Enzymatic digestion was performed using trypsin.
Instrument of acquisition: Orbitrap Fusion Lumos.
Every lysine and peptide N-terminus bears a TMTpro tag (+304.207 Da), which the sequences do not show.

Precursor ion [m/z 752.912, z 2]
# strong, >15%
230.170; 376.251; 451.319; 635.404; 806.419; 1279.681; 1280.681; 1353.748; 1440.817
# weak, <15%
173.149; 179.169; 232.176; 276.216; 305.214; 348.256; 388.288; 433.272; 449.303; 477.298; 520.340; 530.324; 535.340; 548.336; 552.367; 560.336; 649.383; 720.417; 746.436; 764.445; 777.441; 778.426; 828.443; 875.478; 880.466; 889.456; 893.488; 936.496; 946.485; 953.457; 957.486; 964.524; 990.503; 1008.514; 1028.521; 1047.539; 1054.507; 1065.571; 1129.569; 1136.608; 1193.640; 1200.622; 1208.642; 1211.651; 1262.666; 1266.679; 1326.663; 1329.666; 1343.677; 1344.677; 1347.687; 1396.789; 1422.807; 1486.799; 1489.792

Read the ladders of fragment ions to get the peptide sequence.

The precursor, m/z 752.912 with charge state 2+, has neutral mass 1503.809 Da.

y series (read from the C-terminus; start 19.018, water plus a proton):
y1 451.319: +432.301 = K(+304.21)
y2 552.367: +101.048 = T
y4 828.443: +276.076 = a gap that could be E + M(+15.99)
y5 957.486: +129.043 = E
y6 1028.521: +71.035 = A
y7 1129.569: +101.048 = T
End of the y ladder to MH+: 375.25 = A with the terminal +304.21

The b ladder begins at 1.007 (a proton) and is read from the N-terminus:
b1 376.251: +375.244 = A with the terminal +304.21
b2 477.298: +101.047 = T
b3 548.336: +71.038 = A
b5 806.419: +258.083 = tentatively E + E
b6 953.457: +147.038 = M(+15.99)
b7 1054.507: +101.050 = T
Delta mass, final b ion to full peptide (MH+ minus water): 432.30 = K(+304.21)

Given the precursor mass, the b ion at 806.419 and the y ion at 828.443 break bonds that are 129.04 apart: E

ATAEEM[Oxidation]TK, calculated mass 1503.810 Da, is the peptide that was matched.

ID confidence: very strong, 99%
Peak identities:
451.319  y1
552.367  y2
828.443  y4
957.486  y5
1028.521  y6
1129.569  y7
376.251  b1
477.298  b2
548.336  b3
806.419  b5
953.457  b6
1054.507  b7
535.340  y2-NH3
635.404  y3-CH4SO
764.445  y4-CH4SO
893.488  y5-CH4SO
964.524  y6-CH4SO
1065.571  y7-CH4SO
530.324  b3-H2O
889.456  b6-CH4SO
990.503  b7-CH4SO
348.256  a1
449.303  a2
520.340  a3
778.426  a5
305.214  intact tag